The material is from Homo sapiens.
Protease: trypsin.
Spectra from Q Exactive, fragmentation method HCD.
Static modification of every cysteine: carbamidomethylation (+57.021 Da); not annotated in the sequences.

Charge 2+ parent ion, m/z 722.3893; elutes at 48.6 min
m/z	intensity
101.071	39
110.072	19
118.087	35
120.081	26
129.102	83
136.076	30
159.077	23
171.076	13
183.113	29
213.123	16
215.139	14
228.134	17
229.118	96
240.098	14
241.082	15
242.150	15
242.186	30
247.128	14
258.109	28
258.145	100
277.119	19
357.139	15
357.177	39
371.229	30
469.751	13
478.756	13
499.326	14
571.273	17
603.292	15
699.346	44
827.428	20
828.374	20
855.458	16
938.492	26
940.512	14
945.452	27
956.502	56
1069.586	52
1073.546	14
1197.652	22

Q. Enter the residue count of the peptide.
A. Peptide length = 14 residues.

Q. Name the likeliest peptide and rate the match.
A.
1) TGVLKPGSDTLQEV: 0.99

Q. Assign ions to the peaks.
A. 118.09: y(1); 247.13: y(2); 945.45: y(9); 1073.55: y(10); 159.08: b(2); 258.15: b(3); 371.23: b(4); 499.33: b(5); 855.46: b(9); 956.50: b(10); 478.76: b(10)^2; 1069.59: b(11); 1197.65: b(12); 229.12: y(2)-H2O; 357.18: y(3)-H2O; 938.49: b(10)-H2O; 469.75: b(10)-H2O^2; 215.14: internal-TL; 240.10: internal-QE-H2O; 242.15: internal-LQ; 242.19: internal-LK; 258.11: internal-QE; 357.14: internal-PGSD; 571.27: internal-PGSDTL; 101.07: Q immonium